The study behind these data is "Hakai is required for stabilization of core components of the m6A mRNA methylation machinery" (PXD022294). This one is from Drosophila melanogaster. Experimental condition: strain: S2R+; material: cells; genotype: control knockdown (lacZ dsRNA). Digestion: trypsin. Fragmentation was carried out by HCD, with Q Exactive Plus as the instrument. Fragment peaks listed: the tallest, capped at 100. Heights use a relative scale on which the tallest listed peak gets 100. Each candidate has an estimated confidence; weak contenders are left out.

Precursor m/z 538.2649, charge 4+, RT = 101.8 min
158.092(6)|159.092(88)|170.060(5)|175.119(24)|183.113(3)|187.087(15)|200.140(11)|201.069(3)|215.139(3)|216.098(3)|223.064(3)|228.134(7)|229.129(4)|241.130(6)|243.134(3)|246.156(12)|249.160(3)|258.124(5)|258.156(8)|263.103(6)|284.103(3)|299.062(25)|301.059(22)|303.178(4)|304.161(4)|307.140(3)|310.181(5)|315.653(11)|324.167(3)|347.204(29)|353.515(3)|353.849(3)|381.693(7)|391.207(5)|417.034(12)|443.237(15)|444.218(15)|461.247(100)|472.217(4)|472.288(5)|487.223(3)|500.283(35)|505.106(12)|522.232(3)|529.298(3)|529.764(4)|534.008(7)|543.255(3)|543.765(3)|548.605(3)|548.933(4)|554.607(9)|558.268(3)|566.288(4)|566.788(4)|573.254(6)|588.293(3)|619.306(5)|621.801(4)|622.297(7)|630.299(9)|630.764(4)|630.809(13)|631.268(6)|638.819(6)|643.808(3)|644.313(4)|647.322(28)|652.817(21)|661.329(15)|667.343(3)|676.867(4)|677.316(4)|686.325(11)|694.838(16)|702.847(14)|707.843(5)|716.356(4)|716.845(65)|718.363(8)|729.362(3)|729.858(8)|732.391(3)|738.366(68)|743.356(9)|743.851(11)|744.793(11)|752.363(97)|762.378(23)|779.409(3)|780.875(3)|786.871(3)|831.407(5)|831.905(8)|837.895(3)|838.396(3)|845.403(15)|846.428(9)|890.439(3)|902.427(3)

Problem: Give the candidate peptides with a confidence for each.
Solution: TRLEFDQEREQAWNTAR
How sure: 99%
Alternative assignments: -

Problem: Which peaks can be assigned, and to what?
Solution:
158.092,y1-NH3
159.092,imm(W)
175.119,y1
215.139,internal-LE-CO
216.098,internal-NT
229.129,y2-NH3
241.130,b2-NH3
243.134,internal-LE
246.156,y2
258.124,internal-AW
258.156,b2
263.103,internal-FD
315.653,y5-NH3²⁺
324.167,y5²⁺
347.204,y3
381.693,b6²⁺
443.237,y4-H2O
444.218,y4-NH3
461.247,y4
472.288,a4
500.283,b4
534.008,precursor-NH3⁴⁺
543.255,internal-QERE
566.288,y9²⁺
566.788,y9²⁺ isotope
588.293,b9²⁺
621.801,y10-H2O²⁺
622.297,y10-NH3²⁺
630.299,y5-NH3
630.809,y10²⁺
643.808,b10-H2O²⁺
644.313,b10-H2O²⁺ isotope
647.322,y5
652.817,b10²⁺
686.325,y11-NH3²⁺
694.838,y11²⁺
707.843,b11-H2O²⁺
716.845,b11²⁺
718.363,y6
743.356,b12-H2O²⁺
743.851,b12-NH3²⁺
752.363,b12²⁺
762.378,b6
845.403,b13²⁺
846.428,y7
890.439,b7
902.427,b14²⁺

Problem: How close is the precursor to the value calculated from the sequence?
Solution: m/z (calc) = 538.2648; error = +0.2 ppm.